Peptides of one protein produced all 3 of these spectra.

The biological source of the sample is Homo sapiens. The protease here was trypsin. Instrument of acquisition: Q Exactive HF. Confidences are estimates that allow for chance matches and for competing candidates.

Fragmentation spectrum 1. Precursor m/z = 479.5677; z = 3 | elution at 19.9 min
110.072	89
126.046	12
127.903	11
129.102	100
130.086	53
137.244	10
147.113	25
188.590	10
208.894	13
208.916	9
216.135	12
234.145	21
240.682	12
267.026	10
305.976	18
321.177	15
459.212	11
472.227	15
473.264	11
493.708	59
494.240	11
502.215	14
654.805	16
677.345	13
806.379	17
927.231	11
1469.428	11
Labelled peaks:
mz,ion
110.072,imm H
129.102,y1-H2O
130.086,y1-NH3
147.113,y1
216.135,y2-H2O
234.145,y2
321.177,y3
472.227,y8++
493.708,b8-NH3++
494.240,b4
502.215,b8++
654.805,y11++
677.345,y6
806.379,y7
Candidate: KNNHHEENISSK (0.99)

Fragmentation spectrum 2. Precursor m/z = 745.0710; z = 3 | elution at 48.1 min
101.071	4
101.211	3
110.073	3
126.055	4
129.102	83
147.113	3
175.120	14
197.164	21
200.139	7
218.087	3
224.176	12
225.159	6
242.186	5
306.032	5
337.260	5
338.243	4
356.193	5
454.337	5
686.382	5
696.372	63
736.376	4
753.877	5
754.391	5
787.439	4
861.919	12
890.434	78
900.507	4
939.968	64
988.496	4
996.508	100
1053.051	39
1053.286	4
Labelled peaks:
mz,ion
101.071,imm Q
175.120,y1
224.176,b2-H2O
225.159,b2-NH3
242.186,b2
337.260,b3-H2O
338.243,b3-NH3
356.193,internal-QNL
454.337,b4
696.372,y12++
753.877,y13++
787.439,y7
861.919,y15++
890.434,y16++
939.968,y17++
988.496,b9-NH3
996.508,y18++
1053.051,y19++
Candidate: KLLVGSEDYGRDLTGVQNLR (0.99)

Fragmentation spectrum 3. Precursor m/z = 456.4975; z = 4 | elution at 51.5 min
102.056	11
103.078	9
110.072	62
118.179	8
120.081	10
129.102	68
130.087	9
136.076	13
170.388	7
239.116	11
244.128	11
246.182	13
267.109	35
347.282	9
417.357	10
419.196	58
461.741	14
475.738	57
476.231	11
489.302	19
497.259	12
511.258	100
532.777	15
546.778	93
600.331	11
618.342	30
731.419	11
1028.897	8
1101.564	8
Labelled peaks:
mz,ion
102.056,imm E
110.072,imm H
129.102,y1-H2O
130.087,y1-NH3
239.116,a2
244.128,internal-DK
246.182,y2
267.109,b2
419.196,b7++
475.738,b8++
489.302,y4
511.258,b9++
546.778,b10++
600.331,y5-H2O
618.342,y5
731.419,y6
Candidate: HEGLERDLAALEDKVK (0.99)

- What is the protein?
  Spectrin alpha chain, non-erythrocytic 1 (SPTAN1, Q13813).